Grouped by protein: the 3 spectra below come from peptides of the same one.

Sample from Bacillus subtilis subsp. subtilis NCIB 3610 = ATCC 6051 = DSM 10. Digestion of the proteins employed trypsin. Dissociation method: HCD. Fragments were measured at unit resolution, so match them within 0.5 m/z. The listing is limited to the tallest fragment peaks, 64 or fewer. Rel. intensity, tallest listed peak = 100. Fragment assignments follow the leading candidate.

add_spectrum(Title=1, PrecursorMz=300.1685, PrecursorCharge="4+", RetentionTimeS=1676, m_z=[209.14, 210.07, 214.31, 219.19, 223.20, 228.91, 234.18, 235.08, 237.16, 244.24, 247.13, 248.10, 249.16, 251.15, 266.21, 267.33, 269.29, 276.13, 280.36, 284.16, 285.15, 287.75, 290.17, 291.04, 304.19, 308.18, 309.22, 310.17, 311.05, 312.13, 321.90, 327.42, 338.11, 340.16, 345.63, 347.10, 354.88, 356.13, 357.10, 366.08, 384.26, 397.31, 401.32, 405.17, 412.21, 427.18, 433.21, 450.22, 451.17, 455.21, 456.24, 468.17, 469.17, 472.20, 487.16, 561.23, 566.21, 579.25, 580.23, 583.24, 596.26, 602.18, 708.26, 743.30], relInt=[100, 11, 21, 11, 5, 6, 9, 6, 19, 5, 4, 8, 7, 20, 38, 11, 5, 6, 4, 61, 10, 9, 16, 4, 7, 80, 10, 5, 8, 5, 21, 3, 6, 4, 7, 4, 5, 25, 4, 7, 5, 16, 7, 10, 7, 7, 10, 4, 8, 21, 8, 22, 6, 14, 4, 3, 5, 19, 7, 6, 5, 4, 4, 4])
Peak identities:
ion	m/z
y2	284.16
y3	397.31
y4	468.17
y5	596.26
b2	219.19
b3	356.13
b4	455.21
y2-H2O	266.21
y4-H2O	450.22
b3-H2O	338.11
b3 M+1	357.10
b4 M+1	456.24
y4 M+1	469.17
Interpretation: FAHVFQAIHK, 99%

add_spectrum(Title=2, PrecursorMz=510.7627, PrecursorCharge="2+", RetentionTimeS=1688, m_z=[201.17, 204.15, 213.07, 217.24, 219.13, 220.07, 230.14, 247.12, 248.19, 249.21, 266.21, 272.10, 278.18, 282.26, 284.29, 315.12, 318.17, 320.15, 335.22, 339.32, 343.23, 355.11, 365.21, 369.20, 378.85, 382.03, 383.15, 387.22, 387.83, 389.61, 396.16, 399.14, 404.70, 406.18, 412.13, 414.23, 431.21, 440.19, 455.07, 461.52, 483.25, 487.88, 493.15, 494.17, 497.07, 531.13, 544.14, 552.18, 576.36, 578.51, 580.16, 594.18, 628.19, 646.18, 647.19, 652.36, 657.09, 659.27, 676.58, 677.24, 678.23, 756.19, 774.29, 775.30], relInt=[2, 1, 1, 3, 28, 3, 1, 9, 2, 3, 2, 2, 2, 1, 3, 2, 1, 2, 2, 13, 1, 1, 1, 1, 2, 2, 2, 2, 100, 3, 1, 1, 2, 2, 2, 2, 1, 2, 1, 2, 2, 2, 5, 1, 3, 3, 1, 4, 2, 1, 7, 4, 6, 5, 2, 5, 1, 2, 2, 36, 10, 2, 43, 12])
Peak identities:
ion	m/z
y3	335.22
y5	493.15
y6	580.16
y7	677.24
y7 2+	339.32
y8	774.29
y8 2+	387.83
b2	247.12
y7-H2O	659.27
a2	219.13
y5 M+1	494.17
y7 M+1	678.23
y8 M+1	775.30
Interpretation: VFPPSSAGMK, 99%

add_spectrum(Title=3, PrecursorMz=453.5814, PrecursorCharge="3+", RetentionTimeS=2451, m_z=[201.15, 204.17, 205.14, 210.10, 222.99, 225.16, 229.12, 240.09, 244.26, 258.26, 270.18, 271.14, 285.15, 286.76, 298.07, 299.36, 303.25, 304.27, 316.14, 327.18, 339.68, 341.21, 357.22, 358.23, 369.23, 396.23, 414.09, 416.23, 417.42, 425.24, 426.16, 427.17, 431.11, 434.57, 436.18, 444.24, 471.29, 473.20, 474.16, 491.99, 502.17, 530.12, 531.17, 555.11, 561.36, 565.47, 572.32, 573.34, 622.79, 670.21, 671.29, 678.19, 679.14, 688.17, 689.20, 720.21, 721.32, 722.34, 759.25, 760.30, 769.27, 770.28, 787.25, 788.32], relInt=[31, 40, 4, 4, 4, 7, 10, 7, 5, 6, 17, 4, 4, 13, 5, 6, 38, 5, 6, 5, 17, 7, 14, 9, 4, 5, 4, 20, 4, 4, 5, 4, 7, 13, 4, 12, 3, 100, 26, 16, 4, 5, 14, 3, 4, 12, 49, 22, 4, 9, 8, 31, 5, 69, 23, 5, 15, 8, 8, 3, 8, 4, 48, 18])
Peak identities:
ion	m/z
y2	204.17
y3	303.25
y4	416.23
y5	473.20
y6	572.32
y6 2+	286.76
b3	444.24
b5	688.17
b6	787.25
y3-H2O	285.15
b2-H2O	240.09
b3-H2O	426.16
b5-H2O	670.21
b6-H2O or y8-NH3	769.27
y4 M+1	417.42
y5 M+1	474.16
b5 M+1	689.20
b6 M+1	788.32
Interpretation: KEWEDVVGLVGK, 99%

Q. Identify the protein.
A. Probable cytosol aminopeptidase (pepA, O32106).

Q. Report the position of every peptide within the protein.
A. VFPPSSAGMK (58-67), FAHVFQAIHK (89-98), KEWEDVVGLVGK (250-261).

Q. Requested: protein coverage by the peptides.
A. That is 32 of 500 residues, so 6%.